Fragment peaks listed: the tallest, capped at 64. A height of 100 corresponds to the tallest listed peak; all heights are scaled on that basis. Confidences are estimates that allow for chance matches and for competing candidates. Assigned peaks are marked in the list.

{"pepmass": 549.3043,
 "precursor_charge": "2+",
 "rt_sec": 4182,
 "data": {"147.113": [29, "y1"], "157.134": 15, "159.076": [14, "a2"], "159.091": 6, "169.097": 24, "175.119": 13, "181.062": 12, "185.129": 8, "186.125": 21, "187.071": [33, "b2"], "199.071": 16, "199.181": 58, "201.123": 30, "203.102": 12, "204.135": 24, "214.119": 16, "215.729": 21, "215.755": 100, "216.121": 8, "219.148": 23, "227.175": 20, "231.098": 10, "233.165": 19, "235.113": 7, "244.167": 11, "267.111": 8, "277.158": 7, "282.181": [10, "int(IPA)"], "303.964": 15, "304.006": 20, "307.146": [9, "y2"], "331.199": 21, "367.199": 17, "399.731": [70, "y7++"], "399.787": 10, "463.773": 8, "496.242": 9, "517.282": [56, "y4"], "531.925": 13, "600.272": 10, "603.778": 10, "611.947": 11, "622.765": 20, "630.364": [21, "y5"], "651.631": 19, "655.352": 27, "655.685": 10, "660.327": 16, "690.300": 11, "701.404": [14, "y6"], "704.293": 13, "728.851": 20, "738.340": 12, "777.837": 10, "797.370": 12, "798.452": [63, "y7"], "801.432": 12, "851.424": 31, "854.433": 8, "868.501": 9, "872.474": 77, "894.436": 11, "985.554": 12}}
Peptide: GEIPALPLC[Carbamidomethyl]K
Match confidence: 0.99
Also possible: none in contention
Mods: carbamidomethylation on C9 | Molecular formula: C49H84N12O14S | Precursor mass error: -0.9 ppm | Matched intensity: 25% | Bond coverage: 7 of 9 | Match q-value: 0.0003 | Species: Bos taurus | Neutral mass: 1096.594 Da | Residues the ladder does not order: G1-E2, P7-L8
Apparently also in the isolation window: LLADELISPK/2 at m/z 549.82, with b2 227.18, y2 244.17, y3 331.20, y7 801.43, y8 872.47, y9 985.55

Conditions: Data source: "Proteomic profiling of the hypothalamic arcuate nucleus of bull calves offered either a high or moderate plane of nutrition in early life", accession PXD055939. Derived from Bos taurus. The sample: material: hypothalamic arcuate nucleus. Protease for the digest: trypsin. MS instrument: Q Exactive HF | fragmentation: HCD.